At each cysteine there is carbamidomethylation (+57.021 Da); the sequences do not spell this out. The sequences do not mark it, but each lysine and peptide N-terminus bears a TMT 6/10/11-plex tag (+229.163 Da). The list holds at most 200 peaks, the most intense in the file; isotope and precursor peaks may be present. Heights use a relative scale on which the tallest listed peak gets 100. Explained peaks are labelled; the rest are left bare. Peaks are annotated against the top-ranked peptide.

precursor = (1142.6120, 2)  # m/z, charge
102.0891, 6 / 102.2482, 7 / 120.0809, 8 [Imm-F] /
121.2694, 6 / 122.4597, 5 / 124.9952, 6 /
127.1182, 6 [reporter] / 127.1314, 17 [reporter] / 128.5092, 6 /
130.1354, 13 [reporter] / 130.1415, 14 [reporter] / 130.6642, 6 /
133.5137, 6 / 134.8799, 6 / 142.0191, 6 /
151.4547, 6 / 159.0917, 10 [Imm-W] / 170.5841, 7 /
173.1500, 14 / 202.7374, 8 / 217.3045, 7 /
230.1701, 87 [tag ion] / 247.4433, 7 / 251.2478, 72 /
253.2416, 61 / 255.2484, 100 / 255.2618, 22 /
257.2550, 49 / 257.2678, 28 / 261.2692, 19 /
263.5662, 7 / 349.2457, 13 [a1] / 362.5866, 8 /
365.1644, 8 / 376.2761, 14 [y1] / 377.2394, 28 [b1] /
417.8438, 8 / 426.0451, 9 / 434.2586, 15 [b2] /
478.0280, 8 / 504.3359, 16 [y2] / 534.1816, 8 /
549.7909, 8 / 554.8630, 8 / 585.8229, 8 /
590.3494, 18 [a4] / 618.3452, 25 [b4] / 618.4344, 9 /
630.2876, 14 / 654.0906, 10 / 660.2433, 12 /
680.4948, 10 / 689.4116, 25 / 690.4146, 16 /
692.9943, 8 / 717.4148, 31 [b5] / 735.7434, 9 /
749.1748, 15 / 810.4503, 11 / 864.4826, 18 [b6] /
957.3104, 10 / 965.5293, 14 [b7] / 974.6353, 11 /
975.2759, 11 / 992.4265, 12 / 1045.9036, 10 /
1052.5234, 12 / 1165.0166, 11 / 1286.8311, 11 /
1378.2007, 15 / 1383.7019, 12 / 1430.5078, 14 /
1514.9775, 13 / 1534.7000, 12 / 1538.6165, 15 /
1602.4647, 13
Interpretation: FGPSVFTPGFQEAWQK [secure, 99%]
Mods: only the fixed ones | Molecular formula: C104[13C]8H160N22[15N]2O27 | Calculated mass: 2283.2094 Da | Error: +0.0 ppm | Backbone bonds with an ion: 8 of 15 | Order not fixed by the main ion series: P3-S4, P8-W14

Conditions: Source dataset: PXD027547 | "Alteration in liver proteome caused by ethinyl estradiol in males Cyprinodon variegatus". Sampled organism(s): Cyprinodon variegatus. Conditions of this sample: run type: fraction series; material: liver; sex: male; TMT mix: 5 ethinyl estradiol 100 ng/L pools and 5 solvent control (DMSO) pools; time: 7 days exposure. Digestion: trypsin. Source instrument: LTQ Orbitrap Elite.